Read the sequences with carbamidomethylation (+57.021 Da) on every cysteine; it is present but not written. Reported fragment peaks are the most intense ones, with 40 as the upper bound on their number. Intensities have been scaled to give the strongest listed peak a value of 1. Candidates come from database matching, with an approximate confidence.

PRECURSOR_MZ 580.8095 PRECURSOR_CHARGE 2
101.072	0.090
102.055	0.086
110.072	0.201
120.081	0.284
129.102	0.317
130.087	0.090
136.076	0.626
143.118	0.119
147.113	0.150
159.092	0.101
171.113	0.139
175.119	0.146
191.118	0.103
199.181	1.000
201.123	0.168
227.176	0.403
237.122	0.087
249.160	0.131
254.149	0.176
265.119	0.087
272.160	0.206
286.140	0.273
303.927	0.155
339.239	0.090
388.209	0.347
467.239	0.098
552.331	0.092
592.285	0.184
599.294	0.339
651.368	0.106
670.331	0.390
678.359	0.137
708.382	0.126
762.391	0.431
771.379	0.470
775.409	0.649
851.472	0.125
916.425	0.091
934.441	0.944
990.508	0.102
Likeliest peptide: LIYTAGGYFR
P(correct): 99%
Formula: C56H81N13O14 | Bond coverage: 5 of 9 | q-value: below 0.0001 | Organism: Mus musculus | Observed mass: 1159.604 Da | Stretches of unproven order: G6-F9
Fragment annotation: 120.081 (Imm-F), 136.076 (Imm-Y), 175.119 (y1), 199.181 (a2), 227.176 (b2), 237.122 (int(YT-CO)), 265.119 (int(YT)), 467.239 (y3-H2O), 599.294 (y5), 670.331 (y6), 771.379 (y7), 916.425 (y8-H2O), 934.441 (y8)

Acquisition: The sample comes from Mus musculus. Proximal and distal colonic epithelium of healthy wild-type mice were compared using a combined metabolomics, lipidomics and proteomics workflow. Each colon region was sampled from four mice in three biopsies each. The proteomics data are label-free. Sample details: genotype: wild type; health: healthy. Proteins were proteolysed with trypsin. Instrument used: Q Exactive HF-X. Fragmentation used: HCD.